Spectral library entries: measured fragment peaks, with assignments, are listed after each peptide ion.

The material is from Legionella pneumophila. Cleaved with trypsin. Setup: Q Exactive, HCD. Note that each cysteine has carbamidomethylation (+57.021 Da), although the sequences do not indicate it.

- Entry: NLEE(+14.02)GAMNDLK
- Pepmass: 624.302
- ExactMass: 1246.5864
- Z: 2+
mass | rel. int. | label
--- | --- | ---
102.055 | 79 | immonium E
104.053 | 31 | immonium M
116.071 | 46 | 
120.081 | 22 | 
129.102 | 67 | y1-H2O
130.086 | 34 | y1-NH3
136.076 | 37 | 
141.102 | 35 | 
147.113 | 71 | y1
155.118 | 100 | 
183.113 | 166 | 
183.149 | 27 | 
185.165 | 32 | 
200.139 | 1000 | a2
201.106 | 43 | 
201.123 | 38 | 
211.108 | 100 | b2-NH3
211.144 | 48 | 
213.100 | 38 | 
215.139 | 64 | LE-CO internal
227.103 | 43 | 
228.134 | 484 | b2
229.100 | 62 | 
243.134 | 44 | LE internal
245.113 | 26 | 
255.097 | 21 | 
260.197 | 144 | y2
283.129 | 56 | 
294.181 | 25 | 
298.140 | 51 | 
299.171 | 62 | 
312.119 | 34 | 
312.191 | 50 | 
322.140 | 23 | 
339.166 | 29 | b3-H2O
340.150 | 54 | b3-NH3
342.184 | 258 | 
355.161 | 22 | 
357.177 | 245 | b3
361.117 | 51 | MND internal
375.224 | 57 | y3
383.156 | 58 | 
396.176 | 25 | 
425.221 | 36 | 
432.154 | 21 | AMND internal
443.232 | 74 | 
472.241 | 25 | y4-NH3
489.176 | 39 | 
489.267 | 120 | y4
493.265 | 73 | 
514.196 | 22 | 
572.271 | 22 | 
620.307 | 116 | y5
632.234 | 29 | 
691.344 | 72 | y6
700.436 | 27 | 
743.266 | 30 | 
748.366 | 387 | y7
859.397 | 35 | 
873.414 | 35 | y8-H2O
891.424 | 365 | y8
1002.456 | 124 | y9-H2O
1020.467 | 344 | y9
1143.535 | 58 | 
Confidence: 90%

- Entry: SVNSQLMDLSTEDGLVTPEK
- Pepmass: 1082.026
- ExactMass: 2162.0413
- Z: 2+
mass | rel. int. | label
--- | --- | ---
101.071 | 117 | immonium Q
110.072 | 46 | 
120.081 | 78 | 
129.102 | 98 | y1-H2O
136.076 | 52 | 
147.113 | 127 | y1
156.077 | 49 | 
159.113 | 185 | a2
184.072 | 49 | NS-H2O internal
187.108 | 246 | b2
199.108 | 75 | TP internal
201.123 | 74 | LS internal
202.082 | 157 | NS internal
212.776 | 59 | 
216.098 | 129 | SQ internal
219.109 | 47 | 
227.102 | 138 | PE internal
242.150 | 61 | QL internal
258.145 | 52 | y2-H2O
263.139 | 54 | 
276.155 | 69 | y2
279.134 | 90 | 
283.139 | 76 | b3-H2O
301.150 | 204 | b3
302.361 | 71 | 
312.130 | 124 | NSQ-H2O internal
313.114 | 77 | 
329.182 | 85 | SQL internal
330.141 | 298 | NSQ internal
370.172 | 96 | b4-H2O
373.208 | 1000 | y3
387.198 | 47 | 
388.182 | 126 | b4
405.209 | 88 | 
426.198 | 51 | 
443.225 | 124 | NSQL internal
456.245 | 102 | y4-H2O
469.229 | 47 | 
474.256 | 781 | y4
480.221 | 56 | 
481.204 | 91 | 
498.231 | 183 | b5-H2O
499.215 | 72 | b5-NH3
516.242 | 140 | b5
573.324 | 151 | y5
584.304 | 63 | 
594.288 | 115 | 
611.315 | 202 | b6-H2O
612.296 | 81 | b6-NH3
629.326 | 220 | b6
686.372 | 93 | 
742.355 | 55 | b7-H2O
743.430 | 225 | y7
848.414 | 83 | 
858.457 | 147 | y8
875.394 | 52 | b8
987.500 | 114 | y9
1065.546 | 263 | 
1088.547 | 236 | y10
1175.579 | 548 | y11
1288.663 | 224 | y12
1403.690 | 382 | y13
1534.731 | 343 | y14
1647.814 | 172 | y15
Confidence: 99%

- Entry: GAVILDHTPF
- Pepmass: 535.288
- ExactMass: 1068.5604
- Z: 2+
mass | rel. int. | label
--- | --- | ---
101.071 | 161 | a2
110.072 | 246 | immonium H
120.081 | 261 | immonium F
129.066 | 161 | b2
129.102 | 61 | 
130.065 | 53 | 
131.118 | 46 | 
136.076 | 116 | 
143.118 | 48 | AV-CO internal
147.113 | 45 | 
156.077 | 108 | 
159.092 | 105 | 
165.055 | 58 | 
166.086 | 105 | y1
171.113 | 53 | AV internal
182.081 | 92 | 
183.113 | 353 | 
185.165 | 408 | VI-CO internal
191.118 | 68 | 
199.180 | 79 | IL-CO internal
200.139 | 61 | a3
213.160 | 117 | VI internal
214.502 | 65 | 
227.175 | 40 | IL internal
228.134 | 1000 | b3
235.108 | 62 | 
239.114 | 238 | HT internal
242.150 | 97 | 
244.165 | 36 | 
251.150 | 39 | 
253.093 | 151 | DH internal
263.139 | 603 | y2
302.363 | 54 | 
313.223 | 141 | a4
336.130 | 98 | DHT-H2O internal
338.182 | 53 | 
341.218 | 178 | b4
354.140 | 266 | DHT internal
364.186 | 119 | y3
366.177 | 158 | LDH internal
382.135 | 63 | 
422.202 | 36 | 
423.198 | 92 | 
439.230 | 70 | 
449.214 | 143 | 
451.266 | 40 | 
467.225 | 615 | LDHT internal
479.261 | 80 | ILDH internal
483.235 | 138 | y4-H2O
501.246 | 56 | y4
552.314 | 89 | 
562.298 | 117 | 
580.309 | 529 | 
598.262 | 122 | y5-H2O
615.408 | 58 | 
616.272 | 104 | y5
679.377 | 74 | 
693.335 | 44 | 
711.346 | 273 | y6-H2O
729.356 | 258 | y6
789.424 | 39 | b8-H2O
807.436 | 92 | b8
824.430 | 181 | y7-H2O
842.441 | 192 | y7
Confidence: 99%

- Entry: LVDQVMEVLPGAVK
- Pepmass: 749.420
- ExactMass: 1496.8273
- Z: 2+
mass | rel. int. | label
--- | --- | ---
101.071 | 59 | immonium Q
120.081 | 61 | 
129.102 | 228 | y1-H2O
133.061 | 64 | 
136.076 | 41 | 
147.113 | 55 | y1
175.119 | 56 | 
185.165 | 576 | a2
188.070 | 63 | 
205.097 | 62 | 
212.378 | 127 | 
213.160 | 343 | b2
215.103 | 68 | VD internal
226.118 | 73 | PGA internal
228.134 | 77 | QV internal
229.093 | 169 | 
244.093 | 385 | DQ internal
246.181 | 64 | y2
279.170 | 60 | 
297.192 | 67 | 
302.360 | 76 | 
319.140 | 136 | 
325.187 | 144 | PGAV internal
326.134 | 44 | 
328.186 | 114 | b3
341.109 | 48 | 
343.161 | 298 | VDQ internal
345.213 | 116 | 
357.177 | 58 | 
358.135 | 376 | 
360.158 | 99 | VME internal
371.156 | 52 | 
426.198 | 40 | 
442.229 | 69 | VDQV internal
454.193 | 95 | 
456.245 | 204 | b4
471.220 | 213 | 
471.292 | 1000 | y5
473.243 | 38 | MEVL internal
510.292 | 56 | 
527.319 | 64 | a5
538.287 | 40 | b5-NH3
540.292 | 56 | 
555.314 | 96 | b5
568.288 | 82 | 
571.392 | 101 | 
584.376 | 291 | y6
650.293 | 67 | 
683.445 | 204 | y7
686.420 | 44 | 
702.312 | 63 | 
794.477 | 38 | y8-H2O
799.503 | 99 | 
812.487 | 303 | y8
815.396 | 42 | b7
898.571 | 77 | 
943.528 | 789 | y9
1027.613 | 75 | 
1042.596 | 237 | y10
1142.642 | 48 | 
1170.655 | 48 | y11
1256.684 | 156 | 
1285.681 | 170 | y12
1369.766 | 64 | 
Confidence: 99%

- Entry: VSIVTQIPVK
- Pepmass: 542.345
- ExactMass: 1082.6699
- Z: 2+
mass | rel. int. | label
--- | --- | ---
110.072 | 74 | 
120.081 | 164 | 
129.103 | 119 | y1-H2O
130.087 | 66 | y1-NH3
136.076 | 274 | 
141.066 | 67 | 
141.102 | 51 | 
147.113 | 209 | y1
158.093 | 236 | 
159.113 | 304 | a2
166.087 | 113 | 
169.097 | 78 | b2-H2O
169.134 | 76 | PV-CO internal
173.129 | 306 | SI-CO internal
182.082 | 59 | 
183.113 | 62 | SI-H2O internal
185.165 | 333 | IV-CO internal
186.088 | 236 | 
187.072 | 55 | 
187.108 | 358 | b2
188.071 | 50 | 
197.129 | 108 | PV internal
200.140 | 133 | 
201.124 | 232 | SI internal
212.103 | 82 | TQ-H2O internal
213.160 | 163 | IV internal
215.139 | 93 | 
227.103 | 63 | 
229.155 | 155 | y2-NH3
230.114 | 119 | TQ internal
233.092 | 63 | 
250.119 | 820 | 
263.139 | 130 | 
265.155 | 190 | 
278.114 | 585 | 
282.145 | 70 | 
282.182 | 504 | b3-H2O
288.203 | 101 | 
299.172 | 284 | 
300.156 | 67 | 
300.192 | 175 | b3
311.172 | 82 | VTQ-H2O internal
316.114 | 65 | 
329.182 | 135 | VTQ internal
340.187 | 66 | 
343.198 | 64 | TQI internal
343.234 | 1000 | y3
359.172 | 86 | 
360.156 | 88 | 
377.182 | 565 | 
442.267 | 99 | IVTQ internal
456.319 | 144 | y4
460.277 | 64 | 
469.230 | 86 | 
584.378 | 100 | y5
646.353 | 63 | 
685.426 | 882 | y6
686.374 | 541 | 
784.494 | 911 | y7
785.442 | 282 | 
840.450 | 51 | 
897.579 | 300 | y8
898.526 | 111 | 
984.611 | 261 | y9
Confidence: 99%